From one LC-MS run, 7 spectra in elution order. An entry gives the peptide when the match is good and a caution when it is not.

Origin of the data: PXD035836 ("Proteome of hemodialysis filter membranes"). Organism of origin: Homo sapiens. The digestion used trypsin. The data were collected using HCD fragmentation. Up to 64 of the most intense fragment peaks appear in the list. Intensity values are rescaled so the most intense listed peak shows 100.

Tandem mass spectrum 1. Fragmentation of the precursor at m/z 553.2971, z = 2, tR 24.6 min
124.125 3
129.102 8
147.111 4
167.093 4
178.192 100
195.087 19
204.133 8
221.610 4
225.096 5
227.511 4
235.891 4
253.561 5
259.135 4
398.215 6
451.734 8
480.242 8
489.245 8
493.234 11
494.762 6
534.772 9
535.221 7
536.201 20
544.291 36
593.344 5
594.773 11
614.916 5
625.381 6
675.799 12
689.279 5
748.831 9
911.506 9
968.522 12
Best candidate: HGSAQVKGHGK
Conf.: 0.99
Modifications: none
Bond coverage: 6 of 10
Protein: Hemoglobin subunit alpha (HBA1, P69905)
Residues the ladder does not order: S3-Q5, V6-K7, G8-H9
Peak labels:
m/z 129.102: y1-H2O
m/z 147.111: y1
m/z 167.093: a2
m/z 195.087: b2
m/z 204.133: y2
m/z 398.215: y4
m/z 451.734: b9++
m/z 480.242: b10++
m/z 544.291: prec-H2O++
m/z 625.381: y6
m/z 911.506: y9
m/z 968.522: y10

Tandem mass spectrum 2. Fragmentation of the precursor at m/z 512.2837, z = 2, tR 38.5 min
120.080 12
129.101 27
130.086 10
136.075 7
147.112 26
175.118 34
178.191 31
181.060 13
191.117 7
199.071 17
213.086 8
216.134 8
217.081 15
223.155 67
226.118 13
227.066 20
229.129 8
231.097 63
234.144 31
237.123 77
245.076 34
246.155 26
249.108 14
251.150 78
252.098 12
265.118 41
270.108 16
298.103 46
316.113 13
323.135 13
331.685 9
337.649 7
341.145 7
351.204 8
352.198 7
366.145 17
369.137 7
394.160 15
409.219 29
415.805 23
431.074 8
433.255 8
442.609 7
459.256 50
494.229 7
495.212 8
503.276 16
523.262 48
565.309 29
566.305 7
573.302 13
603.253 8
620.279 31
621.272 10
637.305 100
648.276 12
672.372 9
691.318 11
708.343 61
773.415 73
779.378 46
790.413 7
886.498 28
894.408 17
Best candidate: HLTVNPQSK
Conf.: 0.99
Modifications: none
Bond coverage: 8 of 8
Protein: Inter-alpha-trypsin inhibitor heavy chain H1 (ITIH1, P19827)
Residues the ladder does not order: none
Peak labels:
m/z 129.101: y1-H2O
m/z 130.086: y1-NH3
m/z 147.112: y1
m/z 216.134: y2-H2O
m/z 223.155: a2
m/z 234.144: y2
m/z 251.150: b2
m/z 331.685: b6++
m/z 352.198: b3
m/z 433.255: b4-H2O
m/z 459.256: y4
m/z 503.276: prec-H2O++
m/z 565.309: b5
m/z 573.302: y5
m/z 672.372: y6
m/z 773.415: y7
m/z 790.413: b7
m/z 886.498: y8

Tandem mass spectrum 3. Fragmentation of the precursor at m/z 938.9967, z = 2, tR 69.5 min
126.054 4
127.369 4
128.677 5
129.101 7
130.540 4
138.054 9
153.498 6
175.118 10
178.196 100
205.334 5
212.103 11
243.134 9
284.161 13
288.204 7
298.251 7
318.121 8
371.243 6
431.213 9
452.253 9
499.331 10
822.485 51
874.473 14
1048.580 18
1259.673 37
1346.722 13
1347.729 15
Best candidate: TSLEVSPNPEPPEKPVR picked at isotope +1
Conf.: 0.99
Modifications: none
Bond coverage: 8 of 16
Protein: Bridging integrator 2 (BIN2, Q9UBW5)
Residues the ladder does not order: T1-E4, P7-N8, P9-E10, P11-E13, P15-V16
Peak labels:
m/z 175.118: y1
m/z 212.103: internal-PN
m/z 243.134: internal-LE
m/z 284.161: b3-H2O
m/z 371.243: y3
m/z 431.213: b4
m/z 452.253: internal-PPEK
m/z 499.331: y4
m/z 822.485: y7
m/z 1048.580: y9
m/z 1259.673: y11
m/z 1346.722: y12
m/z 1347.729: y12 M+1

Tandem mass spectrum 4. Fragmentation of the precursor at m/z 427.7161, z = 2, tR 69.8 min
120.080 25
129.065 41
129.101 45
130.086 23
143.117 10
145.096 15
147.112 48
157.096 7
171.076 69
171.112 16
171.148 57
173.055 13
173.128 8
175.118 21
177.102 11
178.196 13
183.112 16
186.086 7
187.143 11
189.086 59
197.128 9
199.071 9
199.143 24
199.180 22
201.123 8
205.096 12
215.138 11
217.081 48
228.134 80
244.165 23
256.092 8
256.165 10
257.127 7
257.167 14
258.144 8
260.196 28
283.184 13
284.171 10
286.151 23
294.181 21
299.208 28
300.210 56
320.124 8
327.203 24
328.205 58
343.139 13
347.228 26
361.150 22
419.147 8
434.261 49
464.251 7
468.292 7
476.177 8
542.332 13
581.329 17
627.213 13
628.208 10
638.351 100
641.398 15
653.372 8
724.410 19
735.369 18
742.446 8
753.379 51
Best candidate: TDGFSSLK
Conf.: 0.99
Modifications: none
Bond coverage: 7 of 7
Protein: Apolipoprotein C-III (APOC3, P02656)
Residues the ladder does not order: none
Peak labels:
m/z 120.080: imm(F)
m/z 129.101: y1-H2O
m/z 130.086: y1-NH3
m/z 147.112: y1
m/z 189.086: a2
m/z 199.071: b2-H2O
m/z 217.081: b2
m/z 256.092: b3-H2O
m/z 260.196: y2
m/z 320.124: internal-DGF
m/z 347.228: y3
m/z 434.261: y4
m/z 581.329: y5
m/z 638.351: y6
m/z 735.369: y7-H2O
m/z 753.379: y7

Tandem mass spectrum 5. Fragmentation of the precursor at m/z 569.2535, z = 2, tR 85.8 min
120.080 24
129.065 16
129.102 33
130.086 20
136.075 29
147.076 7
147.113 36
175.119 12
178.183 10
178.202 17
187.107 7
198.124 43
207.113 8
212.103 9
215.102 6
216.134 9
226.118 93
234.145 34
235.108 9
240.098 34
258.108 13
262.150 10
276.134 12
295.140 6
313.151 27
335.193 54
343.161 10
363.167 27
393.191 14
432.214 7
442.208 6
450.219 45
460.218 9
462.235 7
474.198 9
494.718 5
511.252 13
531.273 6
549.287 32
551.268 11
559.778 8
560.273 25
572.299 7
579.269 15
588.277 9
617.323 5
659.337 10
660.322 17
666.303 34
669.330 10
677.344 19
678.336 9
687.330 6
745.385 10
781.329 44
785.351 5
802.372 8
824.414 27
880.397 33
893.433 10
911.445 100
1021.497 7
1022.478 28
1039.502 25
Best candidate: EQVDSWMSR
Conf.: 0.99
Modifications: none
Bond coverage: 7 of 8
Protein: Spectrin alpha chain, erythrocytic 1 (SPTA1, P02549)
Residues the ladder does not order: E1-Q2
Peak labels:
m/z 175.119: y1
m/z 240.098: b2-H2O
m/z 258.108: b2
m/z 262.150: y2
m/z 393.191: y3
m/z 579.269: y4
m/z 666.303: y5
m/z 781.329: y6
m/z 880.397: y7

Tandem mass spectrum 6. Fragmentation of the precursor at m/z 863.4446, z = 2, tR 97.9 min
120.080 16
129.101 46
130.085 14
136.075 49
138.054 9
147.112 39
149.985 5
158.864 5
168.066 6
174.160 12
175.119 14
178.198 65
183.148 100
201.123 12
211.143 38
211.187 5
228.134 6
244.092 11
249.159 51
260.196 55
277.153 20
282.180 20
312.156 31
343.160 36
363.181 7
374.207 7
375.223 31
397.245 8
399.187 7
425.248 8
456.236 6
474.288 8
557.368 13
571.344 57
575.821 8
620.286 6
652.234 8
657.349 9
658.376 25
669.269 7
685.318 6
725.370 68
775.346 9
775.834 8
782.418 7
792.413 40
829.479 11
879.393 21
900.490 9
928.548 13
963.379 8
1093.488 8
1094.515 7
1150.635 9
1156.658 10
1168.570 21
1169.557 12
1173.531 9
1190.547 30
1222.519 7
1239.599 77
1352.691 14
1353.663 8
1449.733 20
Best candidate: LYPIAN[Ammonia-loss]GNNQSPVDIK
Conf.: 0.30
Could also be: LYPIANGN[Ammonia-loss]NQSPVDIK, 0.30; LYPIANGNN[Ammonia-loss]QSPVDIK, 0.10
Peak labels (first sequence):
m/z 129.101: y1-H2O
m/z 130.085: y1-NH3
m/z 136.075: imm(Y)
m/z 147.112: y1
m/z 183.148: internal-PI-CO
m/z 211.143: internal-PI
m/z 249.159: a2
m/z 260.196: y2
m/z 277.153: b2
m/z 282.180: internal-PIA
m/z 312.156: internal-PVD
m/z 374.207: b3
m/z 375.223: y3
m/z 399.187: internal-SPVD
m/z 474.288: y4
m/z 571.344: y5
m/z 658.376: y6
m/z 725.370: y14++
m/z 900.490: y8
m/z 1168.570: y11
m/z 1239.599: y12
m/z 1352.691: y13
m/z 1449.733: y14

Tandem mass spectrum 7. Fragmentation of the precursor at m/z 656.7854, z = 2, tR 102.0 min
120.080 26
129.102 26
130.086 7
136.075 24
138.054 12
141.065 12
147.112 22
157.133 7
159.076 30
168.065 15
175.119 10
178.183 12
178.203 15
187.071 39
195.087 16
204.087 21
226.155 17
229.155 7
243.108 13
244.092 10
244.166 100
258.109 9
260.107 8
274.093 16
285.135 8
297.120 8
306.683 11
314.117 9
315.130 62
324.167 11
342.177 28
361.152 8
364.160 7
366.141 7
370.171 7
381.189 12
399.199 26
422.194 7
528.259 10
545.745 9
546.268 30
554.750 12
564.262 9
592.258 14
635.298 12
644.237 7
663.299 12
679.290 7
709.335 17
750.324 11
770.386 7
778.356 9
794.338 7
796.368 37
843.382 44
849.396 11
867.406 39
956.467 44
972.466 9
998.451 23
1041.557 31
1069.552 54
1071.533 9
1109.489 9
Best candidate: GEQMASYFGHSV
Conf.: 0.99
Modifications: none
Bond coverage: 8 of 11
Protein: Integrin alpha-IIb (ITGA2B, P08514)
Residues the ladder does not order: G1-E2, H10-V12
Peak labels:
m/z 120.080: imm(F)
m/z 136.075: imm(Y)
m/z 159.076: a2
m/z 187.071: b2
m/z 297.120: b3-H2O
m/z 315.130: b3
m/z 324.167: y3-H2O
m/z 342.177: y3
m/z 381.189: y4-H2O
m/z 399.199: y4
m/z 528.259: y5-H2O
m/z 546.268: y5
m/z 554.750: y10-H2O++
m/z 709.335: y6
m/z 778.356: y7-H2O
m/z 796.368: y7
m/z 849.396: y8-H2O
m/z 867.406: y8
m/z 998.451: y9
m/z 1109.489: y10-NH3